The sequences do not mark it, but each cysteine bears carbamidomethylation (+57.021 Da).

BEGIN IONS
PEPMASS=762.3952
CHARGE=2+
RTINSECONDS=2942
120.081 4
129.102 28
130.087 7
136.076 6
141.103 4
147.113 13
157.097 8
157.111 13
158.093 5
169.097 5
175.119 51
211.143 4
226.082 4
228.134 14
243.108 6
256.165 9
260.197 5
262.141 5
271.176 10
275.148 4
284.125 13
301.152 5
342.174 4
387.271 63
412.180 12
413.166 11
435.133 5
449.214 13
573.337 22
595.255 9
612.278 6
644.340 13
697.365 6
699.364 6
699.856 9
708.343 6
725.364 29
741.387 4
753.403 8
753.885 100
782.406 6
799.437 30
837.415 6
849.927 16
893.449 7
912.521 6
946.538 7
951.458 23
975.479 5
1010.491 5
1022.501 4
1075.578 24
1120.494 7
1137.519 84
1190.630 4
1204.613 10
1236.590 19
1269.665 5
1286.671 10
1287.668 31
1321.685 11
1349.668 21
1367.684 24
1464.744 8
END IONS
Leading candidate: RYEYIPEADVIR
Assignment confidence: almost certain, 99%
Other candidates: none found
Calculated mass: 1522.7780 Da; Precursor mass error: -1.4 ppm; Share of listed intensity explained: 66%; Cleavages seen: 10 of 11; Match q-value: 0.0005; Specificity: one end was not made by the enzyme; Residues the ladder does not order: P6-E7
Annotation:
ion	m/z
y1 +R	175.12
y3 +VI	387.27
y5 +AD	573.34
y7 +PE	799.44
y8 +I	912.52
y9 +Y	1075.58
y10 +E	1204.61
y11 +Y	1367.68
b3 +RYE	449.21
b4 +Y	612.28
b5 +I	725.36
b7 +PE	951.46
b8 +A	1022.50
b9 +D	1137.52
b10 +V	1236.59
b11 +I	1349.67
y1-NH3	158.09
y2-NH3	271.18
y7-NH3	782.41
b4-NH3	595.26
b5-NH3	708.34
b9-NH3	1120.49
a5	697.37
a11	1321.69
parent-NH3(2+)	753.89
int IP	211.14
int PEAD	413.17
imm(Y)	136.08

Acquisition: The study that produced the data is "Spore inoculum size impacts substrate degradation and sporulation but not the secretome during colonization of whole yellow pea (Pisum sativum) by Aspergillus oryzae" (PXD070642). Organisms in this study: Lathyrus oleraceus and Aspergillus oryzae RIB40. Experimental condition: material: aqueous extract of colonized pea; time: 7 days; medium: whole yellow pea (solid-state fermentation). Digestion protease: trypsin. The instrument used was Orbitrap Exploris 480.